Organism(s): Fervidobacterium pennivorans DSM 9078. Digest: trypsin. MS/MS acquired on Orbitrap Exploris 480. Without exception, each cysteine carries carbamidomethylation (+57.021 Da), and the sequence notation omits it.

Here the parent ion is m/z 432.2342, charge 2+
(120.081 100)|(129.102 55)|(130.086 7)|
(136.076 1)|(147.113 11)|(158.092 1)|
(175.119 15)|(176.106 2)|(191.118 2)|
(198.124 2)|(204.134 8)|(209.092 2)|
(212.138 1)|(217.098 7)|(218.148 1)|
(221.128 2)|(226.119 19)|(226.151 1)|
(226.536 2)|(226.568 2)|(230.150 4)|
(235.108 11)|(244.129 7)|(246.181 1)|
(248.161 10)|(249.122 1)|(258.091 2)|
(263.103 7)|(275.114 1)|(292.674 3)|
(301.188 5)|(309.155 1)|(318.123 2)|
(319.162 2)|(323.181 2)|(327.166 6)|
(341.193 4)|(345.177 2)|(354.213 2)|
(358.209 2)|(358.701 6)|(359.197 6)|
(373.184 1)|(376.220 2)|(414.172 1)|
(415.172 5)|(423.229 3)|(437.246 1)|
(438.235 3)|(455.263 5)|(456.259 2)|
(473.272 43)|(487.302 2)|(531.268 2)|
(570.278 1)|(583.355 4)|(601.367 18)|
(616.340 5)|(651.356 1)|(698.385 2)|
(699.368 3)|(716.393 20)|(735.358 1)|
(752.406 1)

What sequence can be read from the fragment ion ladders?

Taking the precursor at m/z 432.2342 with its charge of 2+, we get a neutral mass of 862.454 Da.

Stepping through the y ions from the C-terminus, beginning from water plus a proton (19.018):
y1 147.113: +128.095 = K
y2 248.161: +101.048 = T
y3 376.220: +128.059 = Q
y4 473.272: +97.052 = P
y5 601.367: +128.095 = K
y6 716.393: +115.026 = D
The gap from the last y ion to the whole peptide (MH+) is 147.07, which corresponds to F

Peptide: FDKPQTK | calculated mass: 862.455 Da.

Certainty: almost certain
Matched peaks: y1 at 147.113 | y2 at 248.161 | y3 at 376.220 | y4 at 473.272 | y5 at 601.367 | y5++ at 301.188 | y6 at 716.393 | y6++ at 358.701 | b2 at 263.103 | y1-H2O at 129.102 | y1-NH3 at 130.086 | y2-H2O at 230.150 | y3-H2O at 358.209 | y4-H2O at 455.263 | y5-H2O at 583.355 | y5-NH3++ at 292.674 | y6-H2O at 698.385 | y6-NH3 at 699.368 | b3-H2O at 373.184 | a2 at 235.108 | p-H2O++ at 423.229 | int(PQ-CO) at 198.124 | int(PQ) at 226.119 | int(DK) at 244.129 | int(PQT-H2O) at 309.155 | int(PQT) at 327.166 | int(KPQ) at 354.213 | imm(F) at 120.081